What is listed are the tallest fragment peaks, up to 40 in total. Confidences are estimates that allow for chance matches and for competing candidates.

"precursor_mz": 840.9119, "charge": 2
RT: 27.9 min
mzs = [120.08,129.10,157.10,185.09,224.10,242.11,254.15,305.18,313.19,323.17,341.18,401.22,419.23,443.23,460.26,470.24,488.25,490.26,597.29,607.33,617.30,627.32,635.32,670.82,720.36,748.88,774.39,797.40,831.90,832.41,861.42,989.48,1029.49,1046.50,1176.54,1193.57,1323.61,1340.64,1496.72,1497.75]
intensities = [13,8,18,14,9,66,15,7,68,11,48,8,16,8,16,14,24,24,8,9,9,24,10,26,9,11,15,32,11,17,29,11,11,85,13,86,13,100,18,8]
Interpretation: SPGVFFGQSFHANGTK (very high, 99%)
Chemical formula: C77H109N21O22 | Precursor mass error: +2.2 ppm | Share of listed intensity explained: 96% | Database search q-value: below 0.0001 | Protein's organism: Cellulophaga lytica | Residues the ladder does not order: G14-K16
Fragment ions: y3 (305.18) | y4 (419.23) | y5 (490.26) | y6 (627.32) | y7 (774.39) | y8 (861.42) | y9 (989.48) | y10 (1046.50) | y11 (1193.57) | y11^2 (597.29) | y12 (1340.64) | y12^2 (670.82) | y13^2 (720.36) | y14 (1496.72) | y15^2 (797.40) | b2 (185.09) | b3 (242.11) | b4 (341.18) | b5 (488.25) | b6 (635.32) | y1-18 (129.10) | y4-18 (401.22) | y11-17 (1176.54) | y12-17 (1323.61) | b3-18 (224.10) | b4-18 (323.17) | b5-18 (470.24) | b6-18 (617.30) | a2 (157.10) | a4 (313.19) | a5 (460.26) | a6 (607.33) | precursor-18^2 (831.90) | internal-PGV (254.15) | Imm-F (120.08) | precursor-18^2 13C (832.41)

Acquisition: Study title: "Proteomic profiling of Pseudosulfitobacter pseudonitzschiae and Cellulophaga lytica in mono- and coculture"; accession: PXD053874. The study's record names Cellulophaga lytica and Pseudosulfitobacter pseudonitzschiae. Sample details: material: cells from agar colonies; medium: RMAR agar (1.2% agar). Cleaved with trypsin. Data were collected with HCD fragmentation on Orbitrap Exploris 480.